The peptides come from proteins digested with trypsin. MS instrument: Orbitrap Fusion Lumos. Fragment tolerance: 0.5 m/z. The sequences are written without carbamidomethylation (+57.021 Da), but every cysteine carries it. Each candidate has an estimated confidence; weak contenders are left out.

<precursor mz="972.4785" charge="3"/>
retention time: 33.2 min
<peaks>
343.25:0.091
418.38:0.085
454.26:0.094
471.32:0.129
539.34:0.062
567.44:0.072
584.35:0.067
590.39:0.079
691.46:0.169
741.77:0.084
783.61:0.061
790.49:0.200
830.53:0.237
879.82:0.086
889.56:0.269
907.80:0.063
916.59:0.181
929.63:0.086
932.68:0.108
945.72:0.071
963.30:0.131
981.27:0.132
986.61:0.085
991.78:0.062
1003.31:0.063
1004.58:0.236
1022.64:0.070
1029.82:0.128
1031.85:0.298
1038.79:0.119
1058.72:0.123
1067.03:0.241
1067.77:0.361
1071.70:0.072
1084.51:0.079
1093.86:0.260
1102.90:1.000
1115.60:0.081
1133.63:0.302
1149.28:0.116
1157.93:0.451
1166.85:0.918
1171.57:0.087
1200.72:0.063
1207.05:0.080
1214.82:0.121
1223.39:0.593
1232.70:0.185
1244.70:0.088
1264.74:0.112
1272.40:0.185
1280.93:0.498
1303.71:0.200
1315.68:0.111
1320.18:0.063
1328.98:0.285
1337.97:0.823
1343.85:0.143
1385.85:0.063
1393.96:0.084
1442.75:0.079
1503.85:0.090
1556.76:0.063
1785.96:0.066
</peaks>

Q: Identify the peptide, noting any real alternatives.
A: {"GAINDLQAATEGRDSIAVEDVVTGDRDK": 0.99}

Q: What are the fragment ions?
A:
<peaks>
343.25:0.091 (n/a)
418.38:0.085 (y3)
454.26:0.094 (b5-NH3)
471.32:0.129 (b5)
539.34:0.062 (n/a)
567.44:0.072 (n/a)
584.35:0.067 (b6)
590.39:0.079 (y5)
691.46:0.169 (y6)
741.77:0.084 (n/a)
783.61:0.061 (b8)
790.49:0.200 (y7)
830.53:0.237 (n/a)
879.82:0.086 (n/a)
889.56:0.269 (y8)
907.80:0.063 (n/a)
916.59:0.181 (y17 2+)
929.63:0.086 (n/a)
932.68:0.108 (n/a)
945.72:0.071 (n/a)
963.30:0.131 (n/a)
981.27:0.132 (y18 2+)
986.61:0.085 (y9-H2O)
991.78:0.062 (n/a)
1003.31:0.063 (n/a)
1004.58:0.236 (y9)
1022.64:0.070 (y19-H2O 2+)
1029.82:0.128 (n/a)
1031.85:0.298 (y19 2+)
1038.79:0.119 (n/a)
1058.72:0.123 (n/a)
1067.03:0.241 (y20 2+)
1067.77:0.361 (n/a)
1071.70:0.072 (n/a)
1084.51:0.079 (b11)
1093.86:0.260 (y21-H2O 2+)
1102.90:1.000 (y21 2+)
1115.60:0.081 (y10-H2O)
1133.63:0.302 (y10)
1149.28:0.116 (n/a)
1157.93:0.451 (y22-H2O 2+)
1166.85:0.918 (y22 2+)
1171.57:0.087 (n/a)
1200.72:0.063 (n/a)
1207.05:0.080 (n/a)
1214.82:0.121 (n/a)
1223.39:0.593 (y23 2+)
1232.70:0.185 (y11)
1244.70:0.088 (n/a)
1264.74:0.112 (n/a)
1272.40:0.185 (n/a)
1280.93:0.498 (y24 2+)
1303.71:0.200 (y12)
1315.68:0.111 (n/a)
1320.18:0.063 (n/a)
1328.98:0.285 (n/a)
1337.97:0.823 (y25 2+)
1343.85:0.143 (n/a)
1385.85:0.063 (n/a)
1393.96:0.084 (n/a)
1442.75:0.079 (n/a)
1503.85:0.090 (y14)
1556.76:0.063 (n/a)
1785.96:0.066 (n/a)
</peaks>